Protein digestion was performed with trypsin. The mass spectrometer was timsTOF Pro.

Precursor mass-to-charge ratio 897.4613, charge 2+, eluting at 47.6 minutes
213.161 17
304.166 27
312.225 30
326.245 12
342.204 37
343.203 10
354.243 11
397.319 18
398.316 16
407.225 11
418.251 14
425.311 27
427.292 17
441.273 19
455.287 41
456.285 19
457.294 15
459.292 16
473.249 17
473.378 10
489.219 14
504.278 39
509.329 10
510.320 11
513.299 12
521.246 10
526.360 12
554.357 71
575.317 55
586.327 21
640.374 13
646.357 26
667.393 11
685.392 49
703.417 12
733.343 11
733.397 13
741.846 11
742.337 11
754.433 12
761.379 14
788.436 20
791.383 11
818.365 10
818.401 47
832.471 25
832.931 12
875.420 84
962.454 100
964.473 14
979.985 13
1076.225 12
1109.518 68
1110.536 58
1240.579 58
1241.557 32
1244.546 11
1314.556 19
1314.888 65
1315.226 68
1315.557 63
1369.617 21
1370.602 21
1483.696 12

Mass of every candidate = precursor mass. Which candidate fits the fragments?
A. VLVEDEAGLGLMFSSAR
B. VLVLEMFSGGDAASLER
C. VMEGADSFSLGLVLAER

Pick B, VLVLEMFSGGDAASLER.

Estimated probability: 0.99
Fragment ions: b2 at 213.161; y2 at 304.166; b3 at 312.225; internal-LVL at 326.245; internal-VLE at 342.204; a4 at 397.319; b4 at 425.311; internal-LVLE at 455.287; y4 at 504.278; internal-LEMF at 521.246; a5 at 526.360; b5 at 554.357; y5 at 575.317; y6 at 646.357; b6-H2O at 667.393; b6 at 685.392; y14-NH3++ at 733.343; y14++ at 741.846; y7 at 761.379; y15++ at 791.383; y8 at 818.401; b7 at 832.471; y9 at 875.420; y10 at 962.454; y11 at 1109.518; y12 at 1240.579; y13 at 1369.617